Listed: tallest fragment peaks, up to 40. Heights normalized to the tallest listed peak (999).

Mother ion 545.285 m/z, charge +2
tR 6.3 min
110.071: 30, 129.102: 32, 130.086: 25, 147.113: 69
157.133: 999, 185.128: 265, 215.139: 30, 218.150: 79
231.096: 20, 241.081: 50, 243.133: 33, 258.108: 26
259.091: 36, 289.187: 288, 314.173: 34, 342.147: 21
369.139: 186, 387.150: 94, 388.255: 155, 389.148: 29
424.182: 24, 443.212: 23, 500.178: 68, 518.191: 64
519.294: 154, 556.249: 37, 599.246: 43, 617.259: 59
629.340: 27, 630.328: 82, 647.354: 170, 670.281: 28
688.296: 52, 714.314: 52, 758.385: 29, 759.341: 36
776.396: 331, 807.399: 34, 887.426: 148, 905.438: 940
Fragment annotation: [(147.11, "y1 +K"), (218.15, "y2 +A"), (289.19, "y3 +A"), (388.26, "y4 +V"), (519.29, "y5 +M"), (647.35, "y6 +Q"), (776.40, "y7 +E"), (905.44, "y8 +E"), (185.13, "b2 +AI"), (314.17, "b3 +E"), (443.21, "b4 +E"), (129.10, "y1-H2O"), (130.09, "y1-NH3"), (630.33, "y6-NH3"), (758.39, "y7-H2O"), (887.43, "y8-H2O"), (157.13, "a2"), (215.14, "IE-CO internal"), (231.10, "EE-CO internal"), (241.08, "EE-H2O internal"), (243.13, "IE internal"), (258.11, "EQ internal"), (259.09, "EE internal"), (369.14, "EEQ-H2O internal"), (387.15, "EEQ internal"), (389.15, "EQM internal"), (518.19, "EEQM internal")]
Assignment: AIEEQMVAAK
Certainty: 99%
Other possibilities: n/a
Chemical formula: C46H80N12O16S | Theoretical neutral mass: 1088.5536 Da

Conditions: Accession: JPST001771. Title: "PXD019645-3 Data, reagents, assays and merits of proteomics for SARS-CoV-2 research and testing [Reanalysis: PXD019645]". Proteins were digested with trypsin. Data acquired on Orbitrap Fusion Lumos.